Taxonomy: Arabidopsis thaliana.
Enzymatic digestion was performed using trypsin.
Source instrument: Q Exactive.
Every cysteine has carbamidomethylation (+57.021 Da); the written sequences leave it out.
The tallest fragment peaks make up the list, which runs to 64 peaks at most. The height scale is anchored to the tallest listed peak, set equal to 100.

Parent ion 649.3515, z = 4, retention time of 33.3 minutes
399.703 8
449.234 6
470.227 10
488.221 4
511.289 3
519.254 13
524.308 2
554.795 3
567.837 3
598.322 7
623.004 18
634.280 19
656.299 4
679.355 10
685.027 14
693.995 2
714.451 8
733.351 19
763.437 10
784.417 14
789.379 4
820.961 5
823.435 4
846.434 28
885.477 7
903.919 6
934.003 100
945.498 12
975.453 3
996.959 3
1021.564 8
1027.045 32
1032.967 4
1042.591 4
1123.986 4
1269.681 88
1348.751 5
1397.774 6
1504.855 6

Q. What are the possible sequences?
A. LESLVWPEDKKPQVVLVDQSER
Confidence in the match: 99%

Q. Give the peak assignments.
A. 934.003 = y16^2+, 1269.681 = y11, 1027.045 = y17^2+, 846.434 = y7, 634.280 = y5, 733.351 = y6, 623.004 = y16^3+, 685.027 = y17^3+, 519.254 = y4, 945.498 = y8, 470.227 = internal PEDK, 763.437 = y13^2+, 885.477 = y15^2+, 598.322 = internal PEDKK, 1397.774 = y12, 820.961 = y14^2+, 524.308 = b5-18